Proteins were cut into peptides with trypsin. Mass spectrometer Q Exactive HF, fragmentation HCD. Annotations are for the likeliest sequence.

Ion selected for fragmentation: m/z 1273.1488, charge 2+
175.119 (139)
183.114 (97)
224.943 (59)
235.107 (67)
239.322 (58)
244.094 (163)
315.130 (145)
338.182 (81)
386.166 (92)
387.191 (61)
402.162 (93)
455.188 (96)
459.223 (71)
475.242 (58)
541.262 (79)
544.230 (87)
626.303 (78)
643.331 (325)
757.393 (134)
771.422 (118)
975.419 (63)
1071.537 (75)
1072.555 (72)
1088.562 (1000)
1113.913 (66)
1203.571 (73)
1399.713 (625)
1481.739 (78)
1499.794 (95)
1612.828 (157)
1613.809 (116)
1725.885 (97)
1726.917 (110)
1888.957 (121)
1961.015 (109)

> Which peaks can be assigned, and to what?
  175.119 y1
  183.114 b2-H2O
  235.107 internal-AY
  244.094 internal-DQ
  315.130 internal-ADQ
  338.182 y2
  386.166 internal-ADQA
  387.191 b4
  402.162 internal-SADQ
  475.242 y3
  626.303 y5-NH3
  643.331 y5
  771.422 y6
  1071.537 y9-NH3
  1088.562 y9
  1203.571 y10
  1399.713 y12
  1481.739 y13-NH3
  1612.828 y14
  1725.885 y15
  1888.957 y16

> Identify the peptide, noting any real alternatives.
LSADQAAYINVPVDGPYKPAHYR (0.99)

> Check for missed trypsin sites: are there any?
No, none.

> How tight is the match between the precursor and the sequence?
Calculated m/z: 1273.1453; error: +2.7 ppm.